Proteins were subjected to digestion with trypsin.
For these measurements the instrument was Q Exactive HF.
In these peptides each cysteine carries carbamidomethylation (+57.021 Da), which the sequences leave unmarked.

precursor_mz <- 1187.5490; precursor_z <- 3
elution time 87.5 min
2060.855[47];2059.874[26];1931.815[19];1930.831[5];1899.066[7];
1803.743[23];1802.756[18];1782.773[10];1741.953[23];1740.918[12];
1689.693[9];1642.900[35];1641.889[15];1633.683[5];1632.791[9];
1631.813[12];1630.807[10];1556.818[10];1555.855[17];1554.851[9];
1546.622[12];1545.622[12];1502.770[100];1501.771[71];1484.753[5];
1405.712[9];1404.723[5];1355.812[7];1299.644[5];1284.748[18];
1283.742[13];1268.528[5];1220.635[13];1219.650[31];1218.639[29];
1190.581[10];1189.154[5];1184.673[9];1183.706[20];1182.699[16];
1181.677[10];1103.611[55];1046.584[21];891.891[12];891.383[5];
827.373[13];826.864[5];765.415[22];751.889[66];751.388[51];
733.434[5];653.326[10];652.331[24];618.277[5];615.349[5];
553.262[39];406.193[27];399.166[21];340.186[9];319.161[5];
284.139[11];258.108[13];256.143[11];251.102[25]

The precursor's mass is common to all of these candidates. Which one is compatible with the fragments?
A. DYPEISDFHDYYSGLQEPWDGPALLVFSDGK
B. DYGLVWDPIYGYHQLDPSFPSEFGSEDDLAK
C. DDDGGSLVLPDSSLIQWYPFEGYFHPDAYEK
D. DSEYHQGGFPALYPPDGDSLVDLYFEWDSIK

A, peptide DYPEISDFHDYYSGLQEPWDGPALLVFSDGK. Matching the b and y ions to the spectrum gives 17 for A, 0 for B, 0 for C and 0 for D.

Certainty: high
What each peak is:
m/z 319.161: y3
m/z 406.193: y4
m/z 553.262: y5
m/z 652.331: y6
m/z 765.415: y7
m/z 1046.584: y10
m/z 1103.611: y11
m/z 1218.639: y12
m/z 1404.723: y13
m/z 1501.771: y14
m/z 751.388: y14++
m/z 1630.807: y15
m/z 618.277: b5
m/z 1545.622: b12
m/z 1802.756: b15
m/z 1930.831: b16
m/z 2059.874: b17
m/z 1484.753: y14-NH3
m/z 251.102: a2
m/z 340.186: PEI internal
m/z 399.166: PWD internal
m/z 751.889: y14++ isotope
m/z 1219.650: y12 isotope
m/z 1502.770: y14 isotope
m/z 1546.622: b12 isotope
m/z 1631.813: y15 isotope